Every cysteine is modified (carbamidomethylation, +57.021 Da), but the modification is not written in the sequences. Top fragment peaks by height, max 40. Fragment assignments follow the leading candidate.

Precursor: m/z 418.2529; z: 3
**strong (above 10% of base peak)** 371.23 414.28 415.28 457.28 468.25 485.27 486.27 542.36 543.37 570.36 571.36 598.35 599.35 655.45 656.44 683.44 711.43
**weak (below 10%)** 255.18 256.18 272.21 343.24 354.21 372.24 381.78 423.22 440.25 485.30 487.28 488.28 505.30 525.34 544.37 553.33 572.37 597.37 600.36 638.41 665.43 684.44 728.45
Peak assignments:
mz,ion
272.21,y2
343.24,y3
414.28,y4
542.36,y5
655.45,y6
371.23,b3
485.27,b4
598.35,b5
711.43,b6
255.18,y2-NH3
525.34,y5-NH3
638.41,y6-NH3
354.21,b3-NH3
468.25,b4-NH3
457.28,a4
372.24,b3 isotope
415.28,y4 isotope
543.37,y5 isotope
599.35,b5 isotope
656.44,y6 isotope
Rank 1: RVDNIIKAAPR (0.99)
Modified residues: none
Error: -3.4 ppm
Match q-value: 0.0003
Species: Homo sapiens
Termini: one end was not made by the enzyme

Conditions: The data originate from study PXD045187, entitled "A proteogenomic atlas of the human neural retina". Sampled organism(s): Homo sapiens. Experimental condition: material: neural retina; clinical group: healthy (no visual impairment). The sample was digested using chymotrypsin. Data acquired on timsTOF Pro 2. Fragment m/z values are accurate only to about 0.5.